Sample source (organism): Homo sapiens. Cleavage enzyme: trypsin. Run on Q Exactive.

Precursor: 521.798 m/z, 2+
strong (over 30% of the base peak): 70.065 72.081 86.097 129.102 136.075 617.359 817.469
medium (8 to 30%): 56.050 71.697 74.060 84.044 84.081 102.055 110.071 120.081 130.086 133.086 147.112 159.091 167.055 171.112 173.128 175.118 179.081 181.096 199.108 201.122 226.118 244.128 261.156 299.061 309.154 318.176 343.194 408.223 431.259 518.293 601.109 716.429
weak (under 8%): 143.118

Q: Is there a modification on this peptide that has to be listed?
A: No, none.

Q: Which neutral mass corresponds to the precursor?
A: By the relation M = (m/z − 1.00728) × 2, M is 1041.581 Da.

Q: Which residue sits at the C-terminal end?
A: Lysine (K)

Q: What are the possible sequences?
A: AGPTVVSIGGGK - 0.99

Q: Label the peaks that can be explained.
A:
147.112 y1
261.156 y3
318.176 y4
431.259 y5
518.293 y6
617.359 y7
716.429 y8
817.469 y9
226.118 b3
129.102 y1-H2O
130.086 y1-NH3
244.128 y3-NH3
309.154 b4-H2O
408.223 b5-H2O
143.118 IG-CO internal
171.112 IG internal
173.128 TV-CO internal
181.096 PT-H2O internal
199.108 PT internal
201.122 TV internal
70.065 Imm-P
72.081 Imm-V
74.060 Imm-T
84.081 Imm-K-NH3
86.097 Imm-L/I